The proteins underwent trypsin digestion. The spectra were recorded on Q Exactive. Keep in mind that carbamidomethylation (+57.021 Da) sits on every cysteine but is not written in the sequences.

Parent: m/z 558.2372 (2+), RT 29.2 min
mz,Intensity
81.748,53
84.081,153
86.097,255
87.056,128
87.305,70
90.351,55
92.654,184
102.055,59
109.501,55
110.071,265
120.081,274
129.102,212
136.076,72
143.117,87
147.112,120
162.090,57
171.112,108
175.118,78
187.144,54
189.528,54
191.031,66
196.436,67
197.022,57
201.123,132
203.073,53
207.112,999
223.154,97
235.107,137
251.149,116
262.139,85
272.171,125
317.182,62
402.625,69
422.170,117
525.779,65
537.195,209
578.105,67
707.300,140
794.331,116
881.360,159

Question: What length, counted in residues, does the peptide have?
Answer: 10 amino acid residues.

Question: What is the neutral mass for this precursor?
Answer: Neutral mass: 1114.460 Da; formula: (m/z − 1.00728) × 2.

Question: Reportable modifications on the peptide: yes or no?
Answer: No, nothing to report.

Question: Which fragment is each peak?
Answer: 147.112 is y1 +K; 262.139 is y2 +D; 422.170 is y3 +C; 537.195 is y4 +D; 707.300 is y6 +GI; 794.331 is y7 +S; 881.360 is y8 +S; 235.107 is b2 +SF; 129.102 is y1-H2O; 207.112 is a2; 143.117 is int. GI-CO; 171.112 is int. GI; 84.081 is immonium K-NH3; 86.097 is immonium L/I; 120.081 is immonium F

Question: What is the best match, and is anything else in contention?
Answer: SFSSGIDCDK, high, 99%

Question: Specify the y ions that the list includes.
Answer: y1, y2, y3, y4, y6, y7 and y8.

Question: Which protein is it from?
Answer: Eosinophil peroxidase-like (LOC115581872, A0A671V1D3), residues 283 to 292.

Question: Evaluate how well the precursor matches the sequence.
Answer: Against the calculated m/z of 558.2373, the error is -0.2 ppm.